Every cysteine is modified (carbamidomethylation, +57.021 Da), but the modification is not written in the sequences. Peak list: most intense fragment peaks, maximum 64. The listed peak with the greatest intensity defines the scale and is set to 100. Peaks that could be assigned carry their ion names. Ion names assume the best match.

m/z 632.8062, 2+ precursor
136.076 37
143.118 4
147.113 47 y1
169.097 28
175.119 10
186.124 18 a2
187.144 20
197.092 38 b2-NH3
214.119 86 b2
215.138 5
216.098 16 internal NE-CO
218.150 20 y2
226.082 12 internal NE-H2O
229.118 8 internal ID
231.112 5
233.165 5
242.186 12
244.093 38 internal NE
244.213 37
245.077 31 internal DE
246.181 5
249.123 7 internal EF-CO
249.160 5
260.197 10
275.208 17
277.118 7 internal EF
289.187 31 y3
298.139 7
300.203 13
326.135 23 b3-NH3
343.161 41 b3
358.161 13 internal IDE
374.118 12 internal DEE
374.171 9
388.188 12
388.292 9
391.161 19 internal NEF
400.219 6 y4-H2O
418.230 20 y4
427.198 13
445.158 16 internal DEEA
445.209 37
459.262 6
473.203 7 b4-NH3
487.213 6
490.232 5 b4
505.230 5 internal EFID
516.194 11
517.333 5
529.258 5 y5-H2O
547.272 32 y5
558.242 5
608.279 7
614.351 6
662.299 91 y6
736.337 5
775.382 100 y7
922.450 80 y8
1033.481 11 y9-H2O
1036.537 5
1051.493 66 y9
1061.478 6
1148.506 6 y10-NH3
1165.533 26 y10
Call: VNEFIDEEAAK
Match probability: 0.99
Next best: none close
Elemental formula: C55H85N13O21
Monoisotopic mass: 1263.5983 Da
Error: -0.4 ppm
Explained intensity: 72%
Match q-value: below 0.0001
Protein: Peptidase, putative (EHI_175020, C4LZM7)
Position in protein: 88-98
Organism: Entamoeba histolytica
Neutral mass: 1263.598 Da
Order not shown by the fragments: none

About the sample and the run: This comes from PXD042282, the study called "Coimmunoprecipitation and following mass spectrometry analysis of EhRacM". Species of origin: Entamoeba histolytica HM-1:IMSS. Conditions of this sample: strain: HM-1:IMSS; material: trophozoites; genotype: empty vector (pEhEx-HA mock); treatment: DSP crosslinking; medium: BIS medium; extract: anti-HA co-immunoprecipitation eluate. Enzyme used for proteolysis: trypsin. Mass spectrometer used: Orbitrap Fusion Lumos.